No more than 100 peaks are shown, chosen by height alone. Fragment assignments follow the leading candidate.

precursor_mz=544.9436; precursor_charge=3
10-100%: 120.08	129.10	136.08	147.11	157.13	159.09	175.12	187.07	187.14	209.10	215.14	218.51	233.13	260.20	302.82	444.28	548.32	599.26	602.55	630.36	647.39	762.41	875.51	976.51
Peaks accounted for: imm. F 120.08 | y1-H2O 129.10 | imm. Y 136.08 | y1 147.11 | imm. W 159.09 | internal DA 187.07 | b2 209.10 | y2 260.20 | y4 444.28 | b6 599.26 | y5 630.36
Proposed sequence: AHFDAGLQYWPSLK (probable)
Mods: none | Share of listed intensity explained: 49%

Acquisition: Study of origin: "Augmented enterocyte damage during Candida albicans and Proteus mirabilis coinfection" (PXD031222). Species in the dataset: Candida albicans and Proteus mirabilis HI4320. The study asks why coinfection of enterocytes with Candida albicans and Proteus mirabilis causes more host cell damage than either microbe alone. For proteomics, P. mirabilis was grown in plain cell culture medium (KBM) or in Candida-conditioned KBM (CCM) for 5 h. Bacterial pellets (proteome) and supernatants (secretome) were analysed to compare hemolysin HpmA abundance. Conditions of this sample: strain: HI4320; medium: KBM cell culture medium; treatment: none (unconditioned medium); time: 5 h. The protease used was trypsin. Which instrument? Q Exactive HF.